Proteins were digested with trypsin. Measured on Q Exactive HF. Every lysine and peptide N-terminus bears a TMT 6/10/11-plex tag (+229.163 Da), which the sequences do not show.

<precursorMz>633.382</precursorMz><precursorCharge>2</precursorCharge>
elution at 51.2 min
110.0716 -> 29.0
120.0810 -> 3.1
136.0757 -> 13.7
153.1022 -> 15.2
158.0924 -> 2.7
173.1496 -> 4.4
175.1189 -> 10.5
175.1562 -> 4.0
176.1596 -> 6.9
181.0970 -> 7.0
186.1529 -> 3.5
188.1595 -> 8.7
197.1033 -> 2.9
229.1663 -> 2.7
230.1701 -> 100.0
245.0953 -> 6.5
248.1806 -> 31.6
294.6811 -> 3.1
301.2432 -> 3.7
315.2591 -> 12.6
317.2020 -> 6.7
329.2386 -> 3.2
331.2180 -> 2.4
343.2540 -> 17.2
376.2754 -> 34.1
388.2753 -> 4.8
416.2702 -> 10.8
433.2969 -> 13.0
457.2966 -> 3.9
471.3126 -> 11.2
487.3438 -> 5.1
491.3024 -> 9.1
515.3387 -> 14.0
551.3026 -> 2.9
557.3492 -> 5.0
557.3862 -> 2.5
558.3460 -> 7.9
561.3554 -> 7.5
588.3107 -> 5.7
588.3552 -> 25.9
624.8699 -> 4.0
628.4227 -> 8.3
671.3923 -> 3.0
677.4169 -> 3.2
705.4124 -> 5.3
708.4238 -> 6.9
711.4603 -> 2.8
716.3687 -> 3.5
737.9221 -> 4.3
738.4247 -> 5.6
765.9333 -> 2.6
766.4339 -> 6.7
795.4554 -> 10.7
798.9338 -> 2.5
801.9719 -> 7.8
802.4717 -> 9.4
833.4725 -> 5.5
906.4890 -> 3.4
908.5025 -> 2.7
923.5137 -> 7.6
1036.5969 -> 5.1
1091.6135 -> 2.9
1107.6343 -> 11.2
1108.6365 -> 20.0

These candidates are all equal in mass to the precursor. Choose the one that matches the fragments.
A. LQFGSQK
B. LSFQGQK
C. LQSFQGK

Answer: C, LQSFQGK. Matched b and y ion counts: 5 for A, 5 for B and 11 for C.

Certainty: firm, 99%
Explained peaks: 120.0810: immonium F | 230.1701: whole tag | 315.2591: a1 | 343.2540: b1 | 376.2754: y1 | 416.2702: y2-NH3 | 433.2969: y2 | 471.3126: b2 | 558.3460: b3 | 561.3554: y3 | 624.8699: parent-NH3++ | 677.4169: a4 | 705.4124: b4 | 708.4238: y4 | 795.4554: y5 | 833.4725: b5 | 906.4890: y6-NH3 | 923.5137: y6